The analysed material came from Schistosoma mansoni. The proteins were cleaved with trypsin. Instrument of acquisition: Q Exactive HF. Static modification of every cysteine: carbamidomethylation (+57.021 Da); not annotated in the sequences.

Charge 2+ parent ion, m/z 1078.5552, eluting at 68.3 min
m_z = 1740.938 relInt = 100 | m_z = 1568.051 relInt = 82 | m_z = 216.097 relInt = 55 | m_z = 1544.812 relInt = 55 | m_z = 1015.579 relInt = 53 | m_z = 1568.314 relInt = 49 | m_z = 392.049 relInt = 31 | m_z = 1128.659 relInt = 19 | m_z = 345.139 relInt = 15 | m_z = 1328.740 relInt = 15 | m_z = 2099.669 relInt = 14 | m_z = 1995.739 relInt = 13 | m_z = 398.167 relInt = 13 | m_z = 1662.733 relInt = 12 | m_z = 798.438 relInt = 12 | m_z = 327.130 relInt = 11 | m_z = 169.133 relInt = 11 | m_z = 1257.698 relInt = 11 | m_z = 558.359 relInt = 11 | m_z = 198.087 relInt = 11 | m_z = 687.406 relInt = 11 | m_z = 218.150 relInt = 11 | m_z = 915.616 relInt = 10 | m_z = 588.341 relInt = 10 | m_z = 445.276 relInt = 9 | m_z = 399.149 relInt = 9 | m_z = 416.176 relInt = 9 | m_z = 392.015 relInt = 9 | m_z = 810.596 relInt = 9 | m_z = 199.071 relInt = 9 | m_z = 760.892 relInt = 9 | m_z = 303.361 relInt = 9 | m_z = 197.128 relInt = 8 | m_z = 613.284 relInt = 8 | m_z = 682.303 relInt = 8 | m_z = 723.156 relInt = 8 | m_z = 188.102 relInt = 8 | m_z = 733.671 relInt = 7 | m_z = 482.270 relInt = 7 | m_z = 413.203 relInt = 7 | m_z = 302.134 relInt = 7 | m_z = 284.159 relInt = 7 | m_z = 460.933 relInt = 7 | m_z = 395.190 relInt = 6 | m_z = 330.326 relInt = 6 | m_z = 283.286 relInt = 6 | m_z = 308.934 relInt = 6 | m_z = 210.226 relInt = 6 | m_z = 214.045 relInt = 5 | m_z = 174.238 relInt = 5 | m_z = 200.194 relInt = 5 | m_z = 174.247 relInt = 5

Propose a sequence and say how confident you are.
NTEAPVSEAELSLQELNIAK (99%)

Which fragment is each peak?
218.15 [y(2)], 445.28 [y(4)], 558.36 [y(5)], 687.41 [y(6)], 1015.58 [y(9)], 1128.66 [y(10)], 1257.70 [y(11)], 1328.74 [y(12)], 1544.81 [y(14)], 1740.94 [y(16)], 216.10 [b(2)], 345.14 [b(3)], 416.18 [b(4)], 798.44 [y(7)-17], 198.09 [b(2)-18], 199.07 [b(2)-17], 327.13 [b(3)-18], 398.17 [b(4)-18], 399.15 [b(4)-17], 682.30 [b(7)-17], 188.10 [a(2)], 169.13 [internal PV-28], 197.13 [internal PV], 284.16 [internal PVS], 302.13 [internal TEA], 413.20 [internal PVSE], 613.28 [internal PVSEAE]

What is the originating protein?
HEAT repeat protein (G4LVD2), residues 150 to 169.